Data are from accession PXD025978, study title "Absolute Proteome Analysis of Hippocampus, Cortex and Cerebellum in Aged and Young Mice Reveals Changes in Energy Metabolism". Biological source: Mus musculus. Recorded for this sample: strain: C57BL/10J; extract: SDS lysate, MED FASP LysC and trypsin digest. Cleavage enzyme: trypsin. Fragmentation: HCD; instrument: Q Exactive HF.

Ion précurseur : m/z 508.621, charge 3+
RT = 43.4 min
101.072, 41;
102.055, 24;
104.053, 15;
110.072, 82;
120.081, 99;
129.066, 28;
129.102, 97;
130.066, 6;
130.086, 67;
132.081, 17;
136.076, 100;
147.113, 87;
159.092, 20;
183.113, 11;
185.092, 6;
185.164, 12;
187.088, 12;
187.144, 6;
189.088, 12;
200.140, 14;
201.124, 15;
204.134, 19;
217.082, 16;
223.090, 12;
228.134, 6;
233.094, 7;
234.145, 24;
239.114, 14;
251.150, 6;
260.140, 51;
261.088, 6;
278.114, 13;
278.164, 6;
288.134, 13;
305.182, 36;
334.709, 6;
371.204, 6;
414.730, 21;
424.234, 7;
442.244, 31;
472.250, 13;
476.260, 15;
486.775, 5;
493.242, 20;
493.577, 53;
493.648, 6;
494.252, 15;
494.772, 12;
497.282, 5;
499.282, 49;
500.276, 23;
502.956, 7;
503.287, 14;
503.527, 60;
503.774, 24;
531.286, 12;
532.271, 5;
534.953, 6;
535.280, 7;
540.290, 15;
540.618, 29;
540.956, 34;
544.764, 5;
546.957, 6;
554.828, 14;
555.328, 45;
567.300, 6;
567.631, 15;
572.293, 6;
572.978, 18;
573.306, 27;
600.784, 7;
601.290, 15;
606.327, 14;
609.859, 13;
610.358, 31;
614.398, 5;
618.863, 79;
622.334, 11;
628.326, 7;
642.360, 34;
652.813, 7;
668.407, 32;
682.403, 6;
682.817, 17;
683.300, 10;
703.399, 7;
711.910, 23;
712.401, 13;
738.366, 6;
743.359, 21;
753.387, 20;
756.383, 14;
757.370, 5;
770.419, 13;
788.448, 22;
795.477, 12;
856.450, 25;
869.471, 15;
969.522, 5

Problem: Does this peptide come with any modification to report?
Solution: No, there is none to report.

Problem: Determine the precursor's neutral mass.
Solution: Neutral mass = 3 × (m/z − 1.00728) = 1522.841 Da.

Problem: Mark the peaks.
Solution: y_1 +K (147.113), y_2 +G (204.134), y_3 +T (305.182), y_4 +H (442.244), y_5 +L (555.328), y_5++ (278.164), y_6 +I (668.407), y_6++ (334.709), y_10++ (554.828), y_11++ +Q (618.863), y_12++ +W (711.910), b_2 +TW (288.134), b_4 +QR (572.293), b_6 +NG (743.359), b_7 +L (856.450), b_8 +I (969.522), y_1-H2O (129.102), y_1-NH3 (130.086), y_4-H2O (424.234), y_11-H2O++ (609.859), y_11-NH3++ (610.358), y_12-NH3++ (703.399), b_8-H2O++ (476.260), a_2 (260.140), imm(Q) (101.072), imm(H) (110.072), imm(W) (159.092)

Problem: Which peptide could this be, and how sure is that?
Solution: TWQRNGLILHTGK
Est. probability: 0.99

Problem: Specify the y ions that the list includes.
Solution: y1, y2, y3, y4, y5, y6, y10, y11 and y12.

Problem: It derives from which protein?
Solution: Neurexin-3 (Nrxn3, Q6P9K9), residues 289 to 301 (shared; other genes: 1).

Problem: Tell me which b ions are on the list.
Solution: b2, b4, b6, b7 and b8.

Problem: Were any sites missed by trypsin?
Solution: The missed-cleavage count is 1, with no cut after R4.